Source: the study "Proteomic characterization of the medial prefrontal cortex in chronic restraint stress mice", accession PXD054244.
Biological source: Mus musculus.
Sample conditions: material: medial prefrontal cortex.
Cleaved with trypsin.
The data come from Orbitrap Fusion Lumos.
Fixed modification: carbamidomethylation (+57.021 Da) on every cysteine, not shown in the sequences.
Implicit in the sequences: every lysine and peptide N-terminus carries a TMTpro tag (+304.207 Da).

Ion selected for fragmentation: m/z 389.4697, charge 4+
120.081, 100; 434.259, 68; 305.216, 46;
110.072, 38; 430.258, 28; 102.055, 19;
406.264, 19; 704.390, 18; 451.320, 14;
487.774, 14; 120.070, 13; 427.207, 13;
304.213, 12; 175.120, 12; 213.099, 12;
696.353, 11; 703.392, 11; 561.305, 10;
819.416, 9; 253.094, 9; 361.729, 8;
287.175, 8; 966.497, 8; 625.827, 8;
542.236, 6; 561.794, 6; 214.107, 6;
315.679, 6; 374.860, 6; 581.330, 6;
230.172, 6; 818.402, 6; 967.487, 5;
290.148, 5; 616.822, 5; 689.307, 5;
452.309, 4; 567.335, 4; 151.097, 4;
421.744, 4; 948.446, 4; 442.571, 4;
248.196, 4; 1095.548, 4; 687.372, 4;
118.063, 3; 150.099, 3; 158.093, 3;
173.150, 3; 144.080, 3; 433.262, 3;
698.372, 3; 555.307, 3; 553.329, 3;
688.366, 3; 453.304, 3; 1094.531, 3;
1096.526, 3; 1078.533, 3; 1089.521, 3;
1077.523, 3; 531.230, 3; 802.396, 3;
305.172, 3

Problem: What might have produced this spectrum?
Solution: EFDHDRK [firm, 99%]

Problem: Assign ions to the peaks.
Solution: 102.055 [imm. E] | 110.072 [imm. H] | 120.081 [imm. F] | 253.094 [int(DH)] | 287.175 [y4+++] | 304.213 [y2++] | 305.216 [intact tag] | 361.729 [y3++] | 406.264 [a1] | 421.744 [y4-NH3++] | 430.258 [y4++] | 434.259 [b1] | 451.320 [y1] | 487.774 [y5++] | 553.329 [a2] | 561.305 [y6++] | 581.330 [b2] | 696.353 [b3] | 948.446 [b5]

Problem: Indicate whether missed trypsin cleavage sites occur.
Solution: The enzyme failed to cut after R6, giving a count of 1.

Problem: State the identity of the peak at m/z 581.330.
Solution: m/z 581.330 is labelled b2, which refers to the first 2 residues (EF), charge 1+.

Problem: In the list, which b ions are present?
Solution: b1, b2, b3 and b5.